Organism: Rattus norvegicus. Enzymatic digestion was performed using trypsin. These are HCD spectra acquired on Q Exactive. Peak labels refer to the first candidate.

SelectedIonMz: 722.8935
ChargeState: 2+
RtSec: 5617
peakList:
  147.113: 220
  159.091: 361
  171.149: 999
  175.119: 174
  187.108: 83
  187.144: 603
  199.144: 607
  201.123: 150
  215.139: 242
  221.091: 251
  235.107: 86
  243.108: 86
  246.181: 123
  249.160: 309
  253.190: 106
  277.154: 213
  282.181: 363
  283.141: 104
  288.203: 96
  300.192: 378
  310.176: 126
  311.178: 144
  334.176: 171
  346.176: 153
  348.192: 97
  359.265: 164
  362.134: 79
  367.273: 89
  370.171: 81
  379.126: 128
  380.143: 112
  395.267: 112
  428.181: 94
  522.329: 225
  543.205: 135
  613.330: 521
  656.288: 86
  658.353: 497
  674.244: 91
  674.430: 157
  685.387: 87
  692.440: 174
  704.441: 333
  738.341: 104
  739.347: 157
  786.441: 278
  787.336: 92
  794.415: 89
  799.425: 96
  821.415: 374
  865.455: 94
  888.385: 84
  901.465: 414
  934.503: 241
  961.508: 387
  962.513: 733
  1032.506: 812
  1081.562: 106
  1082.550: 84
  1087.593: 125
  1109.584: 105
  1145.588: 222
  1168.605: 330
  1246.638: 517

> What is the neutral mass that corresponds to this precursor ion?
Taking the proton mass 1.00728 off the m/z and then multiplying by 2 gives 1443.772 Da.

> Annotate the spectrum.
y1 +K at 147.113 | y2 +V at 246.181 | y3 +L at 359.265 | y4 +Y at 522.329 | y5 +Y at 685.387 | y6 +T at 786.441 | y7 +D at 901.465 | y8 +M at 1032.506 | y9 +L at 1145.588 | y10 +T at 1246.638 | b2 +VV at 199.144 | b3 +T at 300.192 | b3-H2O at 282.181 | b4-H2O at 395.267 | a2 at 171.149 | TLM internal at 346.176 | DTY-H2O internal at 362.134 | DTY internal at 380.143 | TYY internal at 428.181 | DTYY internal at 543.205

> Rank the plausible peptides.
VVTLMDTYYLVK
Probability: 99%